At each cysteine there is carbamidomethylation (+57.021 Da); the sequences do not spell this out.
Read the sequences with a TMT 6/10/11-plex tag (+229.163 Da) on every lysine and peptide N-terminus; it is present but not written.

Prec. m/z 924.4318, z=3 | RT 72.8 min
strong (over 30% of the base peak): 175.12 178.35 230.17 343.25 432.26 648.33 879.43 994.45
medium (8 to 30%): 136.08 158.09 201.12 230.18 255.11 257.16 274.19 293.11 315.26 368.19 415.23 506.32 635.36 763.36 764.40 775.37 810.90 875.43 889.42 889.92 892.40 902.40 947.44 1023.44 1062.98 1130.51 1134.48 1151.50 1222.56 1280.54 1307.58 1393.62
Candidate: LYEEDDLDRLEQMEDSEGTVR (firm)
PTMs: only the fixed ones | Molecular formula: C112[13C]4H184N29[15N]O46S | Mass error: -2.5 ppm | Explained intensity: 85% | Bond coverage: 17 of 20 | Observed mass: 2770.274 Da | Order not fixed by the main ion series: L7-D8, S16-E17, G18-T19
Labelled peaks: 136.08 immonium Y, 158.09 y1-NH3, 175.12 y1, 201.12 internal TV, 230.17 tag ion, 257.16 y2-NH3, 274.19 y2, 293.11 internal YE, 315.26 a1, 343.25 b1, 415.23 y4-NH3, 432.26 y4, 506.32 b2, 635.36 b3, 648.33 y6, 763.36 y7, 764.40 b4, 775.37 y13^2, 810.90 b11^2, 879.43 b5, 889.42 y15^2, 889.92 y15^2+i, 892.40 y8, 994.45 b6, 1023.44 y9, 1134.48 y10-NH3, 1151.50 y10, 1222.56 b8, 1280.54 y11, 1393.62 y12

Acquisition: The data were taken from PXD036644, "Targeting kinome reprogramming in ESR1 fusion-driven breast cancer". Organisms in this study: Homo sapiens and Mus musculus. Experimental condition: material: patient-derived xenograft tumor; clinical group: ER-positive breast cancer; fraction: 04. Cleaved with trypsin. Spectra were recorded on LTQ Orbitrap using HCD fragmentation.